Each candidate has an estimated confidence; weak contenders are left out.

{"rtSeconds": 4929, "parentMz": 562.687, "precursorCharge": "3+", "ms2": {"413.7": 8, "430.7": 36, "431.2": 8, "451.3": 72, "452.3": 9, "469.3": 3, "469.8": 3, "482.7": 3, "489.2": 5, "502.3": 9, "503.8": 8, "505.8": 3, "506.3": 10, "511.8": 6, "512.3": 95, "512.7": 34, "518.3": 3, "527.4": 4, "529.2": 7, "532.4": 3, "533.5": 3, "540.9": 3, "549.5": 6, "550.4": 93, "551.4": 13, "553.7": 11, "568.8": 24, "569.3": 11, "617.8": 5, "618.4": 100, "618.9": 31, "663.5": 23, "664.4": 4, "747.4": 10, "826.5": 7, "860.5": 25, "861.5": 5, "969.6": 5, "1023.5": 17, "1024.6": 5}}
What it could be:
1. (tmtpro)-GGTGLGLYIVK(tmtpro) | high
Elemental formula: C66[13C]14H134N14[15N]4O20
Theoretical neutral mass: 1685.0373 Da
Share of listed intensity explained: 77%
Cleavages seen: 5 of 10
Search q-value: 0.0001
Stretches of unproven order: G1-G6
What each peak is: [(413.7, "y4^2+"), (430.7, "b7^2+"), (451.3, "y1"), (452.3, "y1 13C"), (502.3, "b3-18"), (503.8, "b8-18^2+ or b8-17^2+"), (512.3, "b8^2+"), (532.4, "y2-18"), (550.4, "y2"), (551.4, "y2 13C"), (568.8, "b9^2+"), (618.4, "b10^2+"), (663.5, "y3"), (664.4, "y3 13C"), (747.4, "b6"), (826.5, "y4"), (860.5, "b7"), (861.5, "b7 13C"), (1023.5, "b8"), (1024.6, "b8 13C")]

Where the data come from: This sample is of Streptomyces formicae origin. Experimental condition: material: whole-cell biomass; medium: SFM agar; time: 5 days growth. Digest: trypsin. Spectra were recorded on Orbitrap Eclipse using CID fragmentation. Fragments were measured at unit resolution, so match them within 0.5 m/z.